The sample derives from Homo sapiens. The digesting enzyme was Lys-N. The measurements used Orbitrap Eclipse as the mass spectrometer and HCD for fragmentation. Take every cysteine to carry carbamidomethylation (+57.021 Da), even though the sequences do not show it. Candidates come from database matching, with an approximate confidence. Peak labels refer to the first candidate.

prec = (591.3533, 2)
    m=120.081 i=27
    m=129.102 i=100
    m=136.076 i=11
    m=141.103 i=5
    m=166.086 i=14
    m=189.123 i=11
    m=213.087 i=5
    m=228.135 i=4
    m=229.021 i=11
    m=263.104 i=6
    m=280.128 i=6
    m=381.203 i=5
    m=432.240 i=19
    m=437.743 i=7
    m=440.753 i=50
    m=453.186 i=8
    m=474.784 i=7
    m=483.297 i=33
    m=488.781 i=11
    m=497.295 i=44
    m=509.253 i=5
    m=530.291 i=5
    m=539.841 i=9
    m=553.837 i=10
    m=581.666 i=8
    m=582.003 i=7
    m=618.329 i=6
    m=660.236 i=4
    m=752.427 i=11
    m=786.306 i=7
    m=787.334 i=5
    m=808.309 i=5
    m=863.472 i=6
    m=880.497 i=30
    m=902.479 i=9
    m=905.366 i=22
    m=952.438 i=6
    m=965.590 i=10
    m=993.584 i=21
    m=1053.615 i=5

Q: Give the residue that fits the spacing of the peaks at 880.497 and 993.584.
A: gap=113.087; residue=leucine or isoleucine (L/I); residue mass=113.084

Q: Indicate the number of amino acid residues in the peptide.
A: Residues: 11.

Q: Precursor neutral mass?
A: Neutral mass = 2 × (m/z − 1.00728) = 1180.692 Da.

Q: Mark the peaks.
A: 189.123 is y2 +LG | 880.497 is b8 | 440.753 is b8++ | 993.584 is b9 +I | 497.295 is b9++ | 553.837 is b10++ +L | 863.472 is b8-NH3 | 432.240 is b8-NH3++ | 488.781 is b9-NH3++ | 965.590 is a9

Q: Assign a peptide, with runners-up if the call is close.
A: KAGRIPEQILG
Reliability: secure

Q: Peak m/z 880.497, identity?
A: m/z 880.497 represents b8, namely the first 8 residues (KAGRIPEQ), charge 1+.

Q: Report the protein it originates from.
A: Dual specificity mitogen-activated protein kinase kinase 1 (MAP2K1, Q02750), residues 157 to 167.